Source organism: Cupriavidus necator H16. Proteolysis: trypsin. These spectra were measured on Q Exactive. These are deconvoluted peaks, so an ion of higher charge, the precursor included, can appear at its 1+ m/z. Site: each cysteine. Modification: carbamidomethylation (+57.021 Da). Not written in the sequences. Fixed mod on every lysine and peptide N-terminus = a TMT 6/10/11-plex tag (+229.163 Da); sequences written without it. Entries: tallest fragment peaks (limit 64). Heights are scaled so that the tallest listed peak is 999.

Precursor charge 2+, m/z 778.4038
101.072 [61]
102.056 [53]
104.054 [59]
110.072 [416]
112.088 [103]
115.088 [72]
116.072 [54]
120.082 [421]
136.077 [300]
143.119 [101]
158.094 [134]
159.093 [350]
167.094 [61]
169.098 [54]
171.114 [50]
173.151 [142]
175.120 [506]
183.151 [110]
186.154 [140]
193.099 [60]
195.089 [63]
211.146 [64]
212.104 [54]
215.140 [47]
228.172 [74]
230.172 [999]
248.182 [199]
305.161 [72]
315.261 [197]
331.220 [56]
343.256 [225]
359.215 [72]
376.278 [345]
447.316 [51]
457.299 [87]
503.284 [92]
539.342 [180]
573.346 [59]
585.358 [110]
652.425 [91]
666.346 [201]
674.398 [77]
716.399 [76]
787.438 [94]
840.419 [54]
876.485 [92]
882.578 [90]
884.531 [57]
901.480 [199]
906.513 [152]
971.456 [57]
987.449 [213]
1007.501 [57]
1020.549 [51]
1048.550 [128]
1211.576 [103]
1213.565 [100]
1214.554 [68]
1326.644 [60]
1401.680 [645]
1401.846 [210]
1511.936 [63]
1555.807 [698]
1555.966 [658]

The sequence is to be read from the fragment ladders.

Since the precursor at m/z 778.4038 has charge 2+, its neutral mass is 1554.793 Da.

With water plus a proton (19.018) as the starting point, the y ladder from the C-terminus reads:
y1 175.120: +156.102 = R
y? 840.419: +665.299 = a gap, not read here
y? 971.456: +131.037 = M
y? 1213.565: +242.109 = maybe E + L/I, or N + Q; order not shown
The gap from the last y ion to the whole peptide (MH+) is 342.24, which corresponds to L/I with the terminal +229.16

b series, read from the N-terminus, beginning at a proton (1.007):
b1 343.256: +342.249 = L/I with the terminal +229.16
b2 457.299: +114.043 = N
b3 585.358: +128.059 = Q
b4 716.399: +131.041 = M
b5 787.438: +71.039 = A
b6 901.480: +114.042 = N
b7 1048.550: +147.070 = F
Delta mass, final b ion to full peptide (MH+ minus water): 489.24 = a gap, not read here

Across the two ladders, b 1048.550 to the complement of y 175.120: 333.14 = maybe F + W; order not shown

Combined: LNQMANF<gap 333.14>R. These steps give only the mass of each gap. Leu and Ile weigh the same, so both are written L.

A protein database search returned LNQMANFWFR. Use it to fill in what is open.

WF accounts for the 333.14 gap (calc. 333.148).
Peptide mass: 1554.797 Da (calculated).

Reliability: 0.99
Assignments:
ion	m/z
imm Q	101.072
imm M	104.054
imm R-17	112.088
imm F	120.082
y(1)-17	158.094
imm W	159.093
y(1)	175.120
tag ion	230.172
y(2)-17	305.161
a(1)	315.261
b(1)	343.256
b(2)	457.299
b(3)	585.358
b(4)	716.399
b(5)	787.438
y(6)	840.419
b(6)	901.480
y(7)	971.456
a(7)	1020.549
b(7)	1048.550
y(9)	1213.565
prec	1555.807